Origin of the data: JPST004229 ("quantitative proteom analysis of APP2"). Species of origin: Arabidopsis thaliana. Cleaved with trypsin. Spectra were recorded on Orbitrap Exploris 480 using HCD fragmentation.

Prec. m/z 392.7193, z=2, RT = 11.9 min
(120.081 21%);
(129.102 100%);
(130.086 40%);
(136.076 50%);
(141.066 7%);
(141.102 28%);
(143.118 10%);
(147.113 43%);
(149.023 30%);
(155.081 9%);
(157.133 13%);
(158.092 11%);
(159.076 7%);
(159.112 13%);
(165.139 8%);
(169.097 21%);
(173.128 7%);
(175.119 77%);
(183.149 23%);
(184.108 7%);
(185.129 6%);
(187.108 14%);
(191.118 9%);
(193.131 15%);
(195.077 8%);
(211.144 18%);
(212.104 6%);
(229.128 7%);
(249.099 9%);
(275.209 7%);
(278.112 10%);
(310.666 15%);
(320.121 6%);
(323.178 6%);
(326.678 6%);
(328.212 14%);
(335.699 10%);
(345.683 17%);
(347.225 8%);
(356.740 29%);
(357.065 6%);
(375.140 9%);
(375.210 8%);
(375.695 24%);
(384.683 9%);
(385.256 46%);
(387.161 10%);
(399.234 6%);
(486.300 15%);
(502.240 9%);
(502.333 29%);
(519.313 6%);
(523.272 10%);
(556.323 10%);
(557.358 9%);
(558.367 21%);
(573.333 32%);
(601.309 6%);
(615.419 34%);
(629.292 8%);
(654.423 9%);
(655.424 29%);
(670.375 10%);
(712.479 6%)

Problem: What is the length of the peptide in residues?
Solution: 7 amino acid residues.

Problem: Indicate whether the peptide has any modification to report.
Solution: No, none to report.

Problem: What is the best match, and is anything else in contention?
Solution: NPSTPIR (prob. 0.95)

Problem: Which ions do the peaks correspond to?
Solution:
m/z 158.092: y1-NH3
m/z 175.119: y1
m/z 184.108: a2
m/z 195.077: b2-NH3
m/z 212.104: b2
m/z 335.699: y6++
m/z 385.256: y3
m/z 486.300: y4
m/z 573.333: y5
m/z 670.375: y6

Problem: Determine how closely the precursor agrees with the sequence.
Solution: The m/z should be 392.7192 in theory, so the error is +0.2 ppm.

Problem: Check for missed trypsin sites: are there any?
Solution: No missed cleavages.

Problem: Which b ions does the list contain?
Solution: b2.